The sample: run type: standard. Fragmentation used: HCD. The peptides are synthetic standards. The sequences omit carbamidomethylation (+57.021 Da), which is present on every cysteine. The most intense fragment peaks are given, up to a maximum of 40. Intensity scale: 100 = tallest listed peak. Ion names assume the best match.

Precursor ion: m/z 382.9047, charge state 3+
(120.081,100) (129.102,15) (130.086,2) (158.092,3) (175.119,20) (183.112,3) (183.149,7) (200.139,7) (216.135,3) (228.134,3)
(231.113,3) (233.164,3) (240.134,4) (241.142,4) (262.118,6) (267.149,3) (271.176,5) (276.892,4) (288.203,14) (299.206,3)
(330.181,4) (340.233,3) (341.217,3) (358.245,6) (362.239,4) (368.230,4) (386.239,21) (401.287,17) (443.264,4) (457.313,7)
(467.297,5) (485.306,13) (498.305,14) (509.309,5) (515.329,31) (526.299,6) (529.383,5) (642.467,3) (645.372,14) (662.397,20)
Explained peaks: 175.119 y1, 288.203 y2, 401.287 y3, 515.329 y4, 662.397 y5, 200.139 b2, 386.239 b4, 485.306 b5, 158.092 y1-NH3, 271.176 y2-NH3, 498.305 y4-NH3, 645.372 y5-NH3, 183.112 b2-NH3, 368.230 b4-H2O, 467.297 b5-H2O, 358.245 a4, 457.313 a5, 228.134 internal-NL, 262.118 internal-FN, 341.217 internal-NLL, 120.081 imm. F
Top candidate: KASVVFNLLR
Conf.: 99%
Mass error: +0.2 ppm | Share of listed intensity explained: 79% | Bond coverage: 7 of 9 | Order taken from the database: K1-A2, S3-V4